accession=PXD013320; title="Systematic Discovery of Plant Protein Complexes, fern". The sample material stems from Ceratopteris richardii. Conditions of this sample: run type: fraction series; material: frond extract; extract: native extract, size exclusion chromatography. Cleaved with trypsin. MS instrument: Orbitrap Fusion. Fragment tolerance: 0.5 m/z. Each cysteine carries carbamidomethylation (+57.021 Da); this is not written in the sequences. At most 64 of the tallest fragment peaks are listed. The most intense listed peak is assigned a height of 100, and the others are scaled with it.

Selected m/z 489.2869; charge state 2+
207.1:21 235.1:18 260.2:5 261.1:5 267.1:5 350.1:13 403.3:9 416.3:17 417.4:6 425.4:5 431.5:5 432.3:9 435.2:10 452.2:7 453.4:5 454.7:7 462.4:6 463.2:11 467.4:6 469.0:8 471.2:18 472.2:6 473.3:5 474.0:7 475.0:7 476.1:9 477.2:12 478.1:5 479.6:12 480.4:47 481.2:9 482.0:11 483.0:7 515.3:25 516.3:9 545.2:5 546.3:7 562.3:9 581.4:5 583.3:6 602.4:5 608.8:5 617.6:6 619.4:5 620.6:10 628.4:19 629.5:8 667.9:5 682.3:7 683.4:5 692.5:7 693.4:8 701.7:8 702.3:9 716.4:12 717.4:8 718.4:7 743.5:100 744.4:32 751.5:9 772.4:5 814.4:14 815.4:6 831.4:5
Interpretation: YADIVGVLK
Est. probability: 99%
Mods: none | Elemental formula: C46H76N10O13 | Monoisotopic mass: 976.5593 Da | Mass error: -0.1 ppm | Bonds covered: 8 of 8 | Protein: Aldehyde dehydrogenase domain-containing protein (KP509_24G037400, A0A8T2RTV5) | Protein positions: 122-130 | Protein's organism: Ceratopteris richardii | Observed mass: 976.559 Da
Matched peaks:
260.2,y2+
416.3,y4+
515.3,y5+
628.4,y6+
743.5,y7+
814.4,y8+
235.1,b2+
350.1,b3+
463.2,b4+
562.3,b5+
619.4,b6+
831.4,b8+
207.1,a2+
435.2,a4+
480.4,precursor-H2O++
417.4,y4+ 13C
516.3,y5+ 13C
629.5,y6+ 13C
744.4,y7+ 13C
815.4,y8+ 13C